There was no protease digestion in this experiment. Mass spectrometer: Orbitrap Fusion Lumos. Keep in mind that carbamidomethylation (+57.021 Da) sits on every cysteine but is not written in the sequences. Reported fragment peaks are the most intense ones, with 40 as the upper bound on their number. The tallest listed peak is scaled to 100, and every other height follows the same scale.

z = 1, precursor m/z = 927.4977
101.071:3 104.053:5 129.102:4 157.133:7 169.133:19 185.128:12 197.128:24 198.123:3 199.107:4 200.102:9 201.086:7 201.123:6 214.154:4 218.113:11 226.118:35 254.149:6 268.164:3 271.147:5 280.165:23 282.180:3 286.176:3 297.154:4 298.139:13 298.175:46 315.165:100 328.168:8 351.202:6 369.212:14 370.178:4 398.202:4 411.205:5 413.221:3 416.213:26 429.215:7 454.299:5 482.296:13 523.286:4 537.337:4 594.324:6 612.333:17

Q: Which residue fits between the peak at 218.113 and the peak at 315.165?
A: Between the peaks lies a gap of 97.052, matching proline (P), for which the residue mass is 97.053.

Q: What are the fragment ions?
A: 218.113 is y2 +QA, 315.165 is y3 +P, 416.213 is y4 +T, 612.333 is y6 +PV, 185.128 is b2 +AL, 413.221 is b4 +MP, 200.102 is y2-H2O, 297.154 is y3-H2O, 398.202 is y4-H2O, 594.324 is y6-H2O, 157.133 is a2, 280.165 is internal PVT-H2O, 298.175 is internal PVT, 328.168 is internal MPV, 429.215 is internal MPVT, 523.286 is internal PVTPQ, 101.071 is immonium Q, 104.053 is immonium M

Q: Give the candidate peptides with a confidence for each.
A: ALMPVTPQA
Confidence: 99%

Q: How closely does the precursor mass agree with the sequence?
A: The m/z should be 927.4968 in theory, so the error is +1.0 ppm.

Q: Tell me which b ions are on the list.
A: b2 and b4.